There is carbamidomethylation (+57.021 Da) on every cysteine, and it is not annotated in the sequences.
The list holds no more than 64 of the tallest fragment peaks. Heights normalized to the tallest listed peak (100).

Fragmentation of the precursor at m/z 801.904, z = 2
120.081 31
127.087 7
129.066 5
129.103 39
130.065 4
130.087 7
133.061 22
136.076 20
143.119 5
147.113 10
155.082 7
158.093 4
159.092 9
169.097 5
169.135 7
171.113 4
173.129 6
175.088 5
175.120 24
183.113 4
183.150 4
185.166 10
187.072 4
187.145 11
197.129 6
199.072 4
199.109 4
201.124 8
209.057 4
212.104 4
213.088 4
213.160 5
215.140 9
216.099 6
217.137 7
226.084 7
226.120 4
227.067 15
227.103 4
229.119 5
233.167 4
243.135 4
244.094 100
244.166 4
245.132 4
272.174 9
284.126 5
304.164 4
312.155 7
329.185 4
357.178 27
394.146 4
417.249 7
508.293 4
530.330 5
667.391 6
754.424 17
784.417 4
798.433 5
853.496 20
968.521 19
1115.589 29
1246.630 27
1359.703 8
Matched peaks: y(1) +R at 175.120, y(2) +E at 304.164, y(3) +L at 417.249, y(4) +I at 530.330, y(5) +H at 667.391, y(6) +S at 754.424, y(7) +V at 853.496, y(8) +D at 968.521, y(9) +F at 1115.589, y(10) +M at 1246.630, y(11) +I at 1359.703, b(2) +DQ at 244.094, b(3) +I at 357.178, y(1)-NH3 at 158.093, b(2)-H2O at 226.084, b(2)-NH3 at 227.067, a(2) at 216.099, a(3) at 329.185, int. LE-CO at 215.140, int. IM-CO at 217.137, int. LE at 243.135, int. IM at 245.132, int. MFD at 394.146, immonium F at 120.081
Peptide: DQIMFDVSHILER
Match confidence: 99%
Other contenders: none
PTMs: none; Elemental formula: C70H111N19O22S; Calculated mass: 1601.7872 Da; Backbone bonds with an ion: 11 of 12; Order not fixed by the main ion series: D1-Q2

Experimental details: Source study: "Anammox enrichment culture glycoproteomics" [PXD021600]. Species listed for the study: Candidatus Kuenenia stuttgartensis and Candidatus Brocadia sapporoensis. Conditions of this sample: material: enrichment culture biomass. The protein sample was treated with trypsin for digestion. How were the spectra acquired? On Q Exactive, using HCD.